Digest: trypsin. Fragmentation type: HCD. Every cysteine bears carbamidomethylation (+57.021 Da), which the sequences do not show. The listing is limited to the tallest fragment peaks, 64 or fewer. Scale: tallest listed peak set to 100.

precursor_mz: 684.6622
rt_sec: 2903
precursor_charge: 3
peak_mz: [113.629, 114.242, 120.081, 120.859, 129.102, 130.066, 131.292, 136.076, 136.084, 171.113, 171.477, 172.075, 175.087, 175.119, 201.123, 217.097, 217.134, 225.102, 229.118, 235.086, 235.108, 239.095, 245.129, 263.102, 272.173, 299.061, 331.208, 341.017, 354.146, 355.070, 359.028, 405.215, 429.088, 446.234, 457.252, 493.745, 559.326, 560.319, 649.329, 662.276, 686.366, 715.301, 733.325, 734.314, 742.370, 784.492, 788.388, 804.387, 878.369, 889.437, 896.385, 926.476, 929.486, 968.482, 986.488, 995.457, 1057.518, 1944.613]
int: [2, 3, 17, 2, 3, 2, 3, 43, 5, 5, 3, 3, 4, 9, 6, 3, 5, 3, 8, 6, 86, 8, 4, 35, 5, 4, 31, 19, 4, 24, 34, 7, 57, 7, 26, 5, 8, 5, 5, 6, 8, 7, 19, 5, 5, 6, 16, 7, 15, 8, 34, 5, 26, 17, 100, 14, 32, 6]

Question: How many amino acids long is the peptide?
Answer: A total of 20 residues.

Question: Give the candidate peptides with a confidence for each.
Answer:
1. DFGGDVAAYVAPTNDLN(deam)GVR (secure, 99%)

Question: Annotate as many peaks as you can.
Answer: y9 (986.488) | a2 (235.108) | imm Y (136.076) | b2 (263.102) | b9 (896.385) | y10 (1057.518) | y3 (331.208) | y9-H2O (968.482) | imm F (120.081) | y7 (788.388) | b9-H2O (878.369) | b10 (995.457) | y1 (175.119) | internal DL (229.118) | y8 (889.437) | y5 (559.326) | internal VAAY (405.215) | y4 (446.234) | b8-H2O (715.301) | internal DL-CO (201.123) | b7 (662.276) | internal VA (171.113) | y9++ (493.745)